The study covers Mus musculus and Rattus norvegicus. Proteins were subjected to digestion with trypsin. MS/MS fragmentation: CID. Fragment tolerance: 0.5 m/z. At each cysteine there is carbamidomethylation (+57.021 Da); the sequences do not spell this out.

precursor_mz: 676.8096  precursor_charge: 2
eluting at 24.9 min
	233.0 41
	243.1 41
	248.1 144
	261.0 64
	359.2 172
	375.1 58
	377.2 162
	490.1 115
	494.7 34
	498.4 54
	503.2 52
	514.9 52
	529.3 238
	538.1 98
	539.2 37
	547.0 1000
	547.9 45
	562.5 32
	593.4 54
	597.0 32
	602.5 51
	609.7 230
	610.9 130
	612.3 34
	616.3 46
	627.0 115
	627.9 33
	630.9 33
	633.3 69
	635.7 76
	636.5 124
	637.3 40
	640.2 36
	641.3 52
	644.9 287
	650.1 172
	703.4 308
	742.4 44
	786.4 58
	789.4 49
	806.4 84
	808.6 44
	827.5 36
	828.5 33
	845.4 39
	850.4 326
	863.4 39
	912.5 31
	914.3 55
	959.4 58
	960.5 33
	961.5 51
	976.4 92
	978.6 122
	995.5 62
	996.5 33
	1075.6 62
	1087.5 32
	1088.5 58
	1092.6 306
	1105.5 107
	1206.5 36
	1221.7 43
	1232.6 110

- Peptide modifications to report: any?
  Yes, the following: oxidation on M5 and formylation on K6.

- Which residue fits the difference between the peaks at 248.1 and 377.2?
  It works out to 129.1, which fits glutamate (E) (residue mass 129.0).

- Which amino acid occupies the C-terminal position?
  Lysine (K).

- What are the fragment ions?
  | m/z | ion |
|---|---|
| 233.0 | a2 |
| 243.1 | b2-H2O |
| 248.1 | y2 |
| 261.0 | b2 |
| 359.2 | y3-H2O |
| 375.1 | b3 |
| 377.2 | y3 |
| 490.1 | y4 or y8²⁺ |
| 503.2 | b4 |
| 529.3 | y5-H2O |
| 547.0 | y9²⁺ |
| 633.3 | b5-NH3 |
| 650.1 | b5 |
| 703.4 | y6 |
| 806.4 | b6 |
| 845.4 | b7-H2O |
| 850.4 | y7 |
| 863.4 | b7 |
| 959.4 | b8-NH3 |
| 961.5 | y8-NH3 |
| 976.4 | b8 |
| 978.6 | y8 |
| 1087.5 | b9-H2O |
| 1092.6 | y9 |
| 1105.5 | b9 |
| 1206.5 | b10 |

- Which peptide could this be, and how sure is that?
  MENQM(ox)K(fo)GLETK
Conf.: 90%

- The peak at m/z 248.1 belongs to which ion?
  The ion observed at m/z 248.1 is y2. It represents the last 2 residues (TK), charge 1+.

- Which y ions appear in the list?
  y2, y3, y6, y7, y8 and y9.

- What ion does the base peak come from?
  That's y9²⁺ at m/z 547.0, in other words the last 9 residues (NQMKGLETK), charge 2+.

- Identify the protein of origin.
  Noelin (Olfm1, O88998, Mus musculus), residues 125 to 135.